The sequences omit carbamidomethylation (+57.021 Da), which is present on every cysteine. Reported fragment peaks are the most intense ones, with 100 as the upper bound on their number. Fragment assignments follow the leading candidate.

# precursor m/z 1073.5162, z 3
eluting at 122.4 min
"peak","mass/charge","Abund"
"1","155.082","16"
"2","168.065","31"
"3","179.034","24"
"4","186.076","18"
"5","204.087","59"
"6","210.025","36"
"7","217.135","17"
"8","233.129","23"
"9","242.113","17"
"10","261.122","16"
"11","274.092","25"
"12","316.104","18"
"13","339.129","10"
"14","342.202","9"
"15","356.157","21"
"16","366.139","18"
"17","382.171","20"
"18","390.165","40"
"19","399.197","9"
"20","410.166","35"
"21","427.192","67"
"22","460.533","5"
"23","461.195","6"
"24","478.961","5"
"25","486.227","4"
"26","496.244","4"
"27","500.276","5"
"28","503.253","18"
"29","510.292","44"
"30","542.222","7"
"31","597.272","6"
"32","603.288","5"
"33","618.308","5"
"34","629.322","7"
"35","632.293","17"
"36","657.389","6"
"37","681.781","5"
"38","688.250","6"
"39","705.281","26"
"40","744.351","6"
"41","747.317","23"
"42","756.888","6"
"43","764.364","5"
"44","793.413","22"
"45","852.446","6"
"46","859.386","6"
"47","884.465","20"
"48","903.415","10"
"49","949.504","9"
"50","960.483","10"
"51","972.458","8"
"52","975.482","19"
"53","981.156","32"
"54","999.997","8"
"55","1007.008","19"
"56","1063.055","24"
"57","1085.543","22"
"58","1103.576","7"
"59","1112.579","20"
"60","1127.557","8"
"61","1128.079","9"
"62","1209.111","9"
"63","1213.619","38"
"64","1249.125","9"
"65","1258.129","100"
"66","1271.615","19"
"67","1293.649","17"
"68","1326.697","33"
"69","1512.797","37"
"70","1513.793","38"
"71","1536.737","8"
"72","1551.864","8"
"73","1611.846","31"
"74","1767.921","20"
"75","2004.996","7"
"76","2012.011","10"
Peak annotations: 242.113 PGS internal | 356.157 PGSN internal | 390.165 PYE internal | 427.192 PGSNA internal | 503.253 PYEI internal | 510.292 y4 | 632.293 PYEIE internal | 688.250 b7-NH3 | 705.281 b7 | 747.317 PYEIEN[Deamidated] internal | 756.888 y12++ | 793.413 y7 | 884.465 y15++ | 949.504 y8 | 1063.055 y18++ | 1112.579 y9 | 1127.557 y19++ | 1209.111 y20++ | 1213.619 y10 | 1249.125 y21-NH3++ | 1326.697 y11 | 1512.797 y12 | 1513.793 y12 isotope | 1536.737 b27++ | 1611.846 y13 | 1767.921 y15 | 2012.011 y17
First choice: YDPGSNAPYEIEN[Deamidated]GVVWLTYRPADYSLK (good, 95%)
Modified residues: deamidation on N13 | Theoretical neutral mass: 3217.5244 Da | Explained intensity: 45% | Bond coverage: 15 of 27 | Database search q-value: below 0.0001 | Protein match: Fibrinogen alpha chain isoform X1 (fga, A0A1S3SBW9) | Protein positions: 701-728

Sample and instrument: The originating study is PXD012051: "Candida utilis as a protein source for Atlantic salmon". organism=Salmo salar. Experimental condition: material: blood plasma. Digestion was done with trypsin. Which instrument? Q Exactive.